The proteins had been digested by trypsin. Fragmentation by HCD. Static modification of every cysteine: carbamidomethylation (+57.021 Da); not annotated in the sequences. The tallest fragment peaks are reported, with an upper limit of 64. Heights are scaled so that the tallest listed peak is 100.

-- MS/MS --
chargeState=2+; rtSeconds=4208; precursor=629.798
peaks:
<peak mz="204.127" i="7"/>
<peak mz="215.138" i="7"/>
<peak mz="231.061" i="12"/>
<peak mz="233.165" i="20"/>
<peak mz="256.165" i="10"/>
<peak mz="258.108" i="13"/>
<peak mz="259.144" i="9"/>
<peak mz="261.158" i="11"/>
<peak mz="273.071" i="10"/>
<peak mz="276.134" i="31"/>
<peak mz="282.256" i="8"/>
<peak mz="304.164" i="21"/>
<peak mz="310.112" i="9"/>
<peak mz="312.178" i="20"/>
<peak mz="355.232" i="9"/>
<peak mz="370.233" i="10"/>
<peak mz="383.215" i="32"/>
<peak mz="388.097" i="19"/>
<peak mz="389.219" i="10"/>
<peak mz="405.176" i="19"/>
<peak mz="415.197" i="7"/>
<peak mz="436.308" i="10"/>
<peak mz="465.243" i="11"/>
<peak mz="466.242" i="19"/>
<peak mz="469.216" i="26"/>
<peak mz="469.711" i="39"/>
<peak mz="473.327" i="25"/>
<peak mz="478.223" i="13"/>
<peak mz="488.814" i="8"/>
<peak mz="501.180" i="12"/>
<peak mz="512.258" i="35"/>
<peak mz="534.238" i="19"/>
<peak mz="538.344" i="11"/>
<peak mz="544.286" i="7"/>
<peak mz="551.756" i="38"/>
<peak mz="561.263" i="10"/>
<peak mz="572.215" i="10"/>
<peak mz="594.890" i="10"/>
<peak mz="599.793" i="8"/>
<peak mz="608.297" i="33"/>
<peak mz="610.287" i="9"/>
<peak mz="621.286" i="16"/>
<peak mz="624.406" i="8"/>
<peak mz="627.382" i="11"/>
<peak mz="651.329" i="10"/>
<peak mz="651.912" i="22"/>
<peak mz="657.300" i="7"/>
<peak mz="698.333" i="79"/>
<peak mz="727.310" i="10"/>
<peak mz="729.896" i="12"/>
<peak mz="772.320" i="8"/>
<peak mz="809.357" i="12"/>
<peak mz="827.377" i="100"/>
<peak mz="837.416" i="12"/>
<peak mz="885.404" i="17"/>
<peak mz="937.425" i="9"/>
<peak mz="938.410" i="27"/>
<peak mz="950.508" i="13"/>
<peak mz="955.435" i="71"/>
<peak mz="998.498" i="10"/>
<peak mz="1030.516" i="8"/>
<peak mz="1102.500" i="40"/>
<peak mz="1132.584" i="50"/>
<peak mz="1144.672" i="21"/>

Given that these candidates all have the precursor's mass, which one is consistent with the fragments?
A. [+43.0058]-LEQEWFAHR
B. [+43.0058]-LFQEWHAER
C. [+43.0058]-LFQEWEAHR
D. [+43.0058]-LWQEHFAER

Answer: C

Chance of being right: 0.99
Peak assignments: y2 +HR = 312.178 | y3 +A = 383.215 | y4 +E = 512.258 | y5 +W = 698.333 | y6 +E = 827.377 | y7 +Q = 955.435 | y7^2 = 478.223 | y8 +F = 1102.500 | y8^2 = 551.756 | b2 +[+43.0058]-LF = 304.164 | b4 +QE = 561.263 | y6-H2O = 809.357 | y7-H2O = 937.425 | y7-NH3 = 938.410 | y7-H2O^2 = 469.216 | y7-NH3^2 = 469.711 | b3-NH3 = 415.197 | b8-NH3^2 = 534.238 | parent-NH3^2 = 621.286 | int(QE) = 258.108 | int(FQ) = 276.134 | int(FQE) = 405.176